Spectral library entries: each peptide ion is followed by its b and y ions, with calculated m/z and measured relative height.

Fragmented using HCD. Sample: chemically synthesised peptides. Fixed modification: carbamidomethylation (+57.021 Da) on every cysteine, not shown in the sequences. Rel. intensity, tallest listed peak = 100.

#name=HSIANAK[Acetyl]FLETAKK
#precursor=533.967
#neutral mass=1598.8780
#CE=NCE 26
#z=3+
147.113 (12) (y1);
225.098 (12) (b2);
275.208 (4) (y2);
338.182 (4) (b3);
345.213 (11) (y6^2);
346.245 (5) (y3);
382.706 (32) (b7^2);
409.219 (6) (b4);
418.747 (23) (y7^2);
447.293 (17) (y4);
456.240 (13) (b8^2);
503.800 (20) (y8^2);
512.782 (5) (b9^2);
523.262 (16) (b5);
539.319 (14) (y9^2);
576.335 (43) (y5);
594.299 (28) (b6);
596.340 (6) (y10^2);
627.828 (2) (b11^2);
631.859 (10) (y11^2);
688.401 (24) (y12^2);
689.419 (64) (y6);
727.394 (1) (b13^2);
731.917 (42) (y13^2);
764.405 (44) (b7);
836.488 (100) (y7);
911.473 (22) (b8);
1006.593 (10) (y8);
1024.557 (3) (b9);
1077.630 (2) (y9);
1153.600 (2) (b10);
1325.685 (3) (b12)

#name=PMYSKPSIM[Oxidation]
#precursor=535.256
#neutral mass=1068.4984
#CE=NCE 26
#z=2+
166.053 (77) (y1);
229.101 (47) (b2);
279.137 (4) (y2);
366.169 (7) (y3);
392.164 (10) (b3);
421.210 (1) (y7^2);
452.733 (3) (b8^2);
463.222 (25) (y4);
479.196 (4) (b4);
486.730 (2) (y8^2);
591.317 (6) (y5);
607.291 (6) (b5);
678.349 (30) (y6);
841.412 (100) (y7);
904.460 (29) (b8);
972.453 (33) (y8)

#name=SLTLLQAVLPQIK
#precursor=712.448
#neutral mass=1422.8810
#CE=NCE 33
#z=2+
147.113 (6) (y1);
201.123 (15) (b2);
260.197 (7) (y2);
302.171 (26) (b3);
388.255 (2) (y3);
415.255 (14) (b4);
485.308 (100) (y4);
528.339 (7) (b5);
598.392 (23) (y5);
697.461 (19) (y6);
727.435 (5) (b7);
768.498 (33) (y7);
826.503 (2) (b8);
896.556 (36) (y8);
1009.640 (24) (y9);
1122.724 (6) (y10);
1223.772 (4) (y11)

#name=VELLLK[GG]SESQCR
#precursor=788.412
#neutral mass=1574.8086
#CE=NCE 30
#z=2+
175.119 (14) (y1);
229.118 (51) (b2);
342.202 (59) (b3);
455.286 (25) (b4);
504.730 (11) (y7^2);
550.240 (24) (y4);
561.272 (21) (y8^2);
568.370 (5) (b5);
617.814 (11) (y9^2);
674.356 (11) (y10^2);
679.283 (22) (y5);
766.315 (100) (y6);
810.508 (8) (b6);
1008.453 (84) (y7);
1121.537 (64) (y8);
1234.621 (20) (y9)

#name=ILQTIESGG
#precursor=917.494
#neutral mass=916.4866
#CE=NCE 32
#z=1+
133.061 (9) (y2);
220.093 (12) (y3);
227.175 (49) (b2);
349.135 (18) (y4);
355.234 (82) (b3);
456.282 (100) (b4);
462.219 (9) (y5);
563.267 (7) (y6);
569.366 (16) (b5);
691.326 (5) (y7);
698.408 (9) (b6)

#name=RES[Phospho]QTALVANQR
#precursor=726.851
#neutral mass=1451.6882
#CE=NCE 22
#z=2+
175.119 (22) (y1);
286.151 (72) (b2);
417.220 (22) (y3);
453.149 (45) (b3);
483.226 (33) (b8^2);
488.258 (100) (y4);
581.208 (27) (b4);
587.326 (84) (y5);
682.256 (24) (b5);
700.410 (61) (y6);
753.293 (47) (b6);
771.447 (49) (y7);
866.377 (75) (b7);
872.495 (36) (y8);
965.445 (85) (b8);
1000.553 (69) (y9);
1036.482 (34) (b9);
1167.552 (56) (y10)

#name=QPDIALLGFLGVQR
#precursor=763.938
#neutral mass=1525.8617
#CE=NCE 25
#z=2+
175.119 (3) (y1);
226.119 (1) (b2);
303.178 (6) (y2);
341.146 (1) (b3);
402.246 (3) (y3);
454.230 (3) (b4);
459.267 (21) (y4);
525.267 (3) (b5);
572.352 (13) (y5);
638.351 (6) (b6);
699.909 (2) (y13^2);
719.420 (13) (y6);
751.435 (7) (b7);
776.441 (100) (y7);
808.456 (2) (b8);
889.525 (53) (y8);
955.525 (1) (b9);
1002.609 (36) (y9);
1068.609 (2) (b10);
1073.647 (26) (y10);
1186.731 (1) (y11);
1301.758 (4) (y12)

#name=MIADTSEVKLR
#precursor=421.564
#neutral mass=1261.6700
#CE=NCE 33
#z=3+
175.119 (61) (y1);
208.653 (1) (y3^2);
245.132 (27) (b2);
258.187 (10) (y4^2);
288.203 (40) (y2);
322.708 (6) (y5^2);
366.224 (55) (y6^2);
416.298 (72) (y3);
416.748 (100) (y7^2);
474.261 (57) (y8^2);
509.780 (84) (y9^2);
515.366 (93) (y4);
532.244 (2) (b5);
566.322 (9) (y10^2);
644.409 (64) (y5);
731.441 (92) (y6);
832.489 (53) (y7);
947.516 (35) (y8);
1018.553 (19) (y9)

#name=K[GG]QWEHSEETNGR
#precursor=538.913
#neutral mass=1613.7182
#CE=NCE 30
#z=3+
346.183 (6) (y3);
371.204 (4) (b2);
412.196 (10) (b5^2);
447.231 (16) (y4);
455.712 (5) (b6^2);
465.207 (23) (y8^2);
520.233 (100) (b7^2);
529.729 (8) (y9^2);
576.274 (23) (y5);
622.768 (54) (y10^2);
686.326 (7) (b4);
686.797 (14) (y11^2);
705.316 (16) (y6);
792.348 (39) (y7)

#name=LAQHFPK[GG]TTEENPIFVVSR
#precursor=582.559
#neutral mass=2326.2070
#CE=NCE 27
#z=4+
175.119 (3) (y1);
185.128 (2) (b2);
262.151 (2) (y2);
304.182 (2) (y5^2);
313.187 (1) (b3);
361.219 (10) (y3);
409.250 (3) (y7^2);
450.246 (2) (b4);
460.288 (16) (y4);
468.756 (1) (b7^2);
504.248 (5) (b12^3);
536.599 (2) (b13^3);
597.314 (6) (b5);
607.356 (100) (y5);
634.325 (2) (b10^2);
698.846 (8) (b11^2);
720.440 (3) (y6);
755.868 (53) (b12^2);
804.394 (7) (b13^2);
817.493 (5) (y7);
860.936 (3) (b14^2);
936.505 (2) (b7)

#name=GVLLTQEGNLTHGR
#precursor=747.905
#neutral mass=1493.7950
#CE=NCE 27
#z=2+
157.097 (7) (b2);
175.119 (5) (y1);
232.140 (21) (y2);
270.181 (76) (b3);
369.199 (23) (y3);
383.265 (15) (b4);
470.247 (22) (y4);
484.313 (14) (b5);
506.252 (5) (y9^2);
556.776 (34) (y10^2);
583.331 (8) (y5);
612.372 (4) (b6);
613.318 (55) (y11^2);
660.849 (9) (b13^2);
669.860 (54) (y12^2);
697.374 (9) (y6);
719.394 (2) (y13^2);
741.414 (5) (b7);
754.395 (54) (y7);
883.438 (45) (y8);
912.479 (3) (b9);
1011.497 (54) (y9);
1025.563 (6) (b10);
1112.544 (100) (y10);
1225.628 (26) (y11);
1263.669 (7) (b12);
1320.691 (2) (b13);
1338.712 (5) (y12)

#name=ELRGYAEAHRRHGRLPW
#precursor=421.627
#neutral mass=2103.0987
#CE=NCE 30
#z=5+
205.097 (9) (y1);
302.150 (6) (y2);
383.211 (2) (y6^2);
429.243 (16) (y10^3);
461.262 (5) (y7^2);
472.257 (31) (y11^3);
495.936 (100) (y12^3);
550.290 (7) (y13^3);
569.298 (5) (y14^3);
571.335 (1) (y4);
628.357 (1) (y5);
690.357 (1) (b6);
765.415 (2) (y6)

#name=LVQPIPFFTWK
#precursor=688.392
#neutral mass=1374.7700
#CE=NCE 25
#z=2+
147.113 (2) (y1);
213.160 (21) (b2);
333.192 (4) (y2);
341.218 (46) (b3);
413.218 (18) (y6^2);
434.240 (3) (y3);
518.287 (3) (y8^2);
582.316 (20) (y9^2);
825.429 (40) (y6);
1035.566 (100) (y8);
1163.625 (7) (y9)

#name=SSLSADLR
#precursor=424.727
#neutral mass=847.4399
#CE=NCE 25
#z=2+
175.071 (21) (b2);
175.119 (3) (y1);
288.155 (3) (b3);
288.203 (37) (y2);
337.695 (9) (y6^2);
375.187 (2) (b4);
403.230 (7) (y3);
474.267 (23) (y4);
561.299 (100) (y5);
674.383 (45) (y6);
761.415 (4) (y7)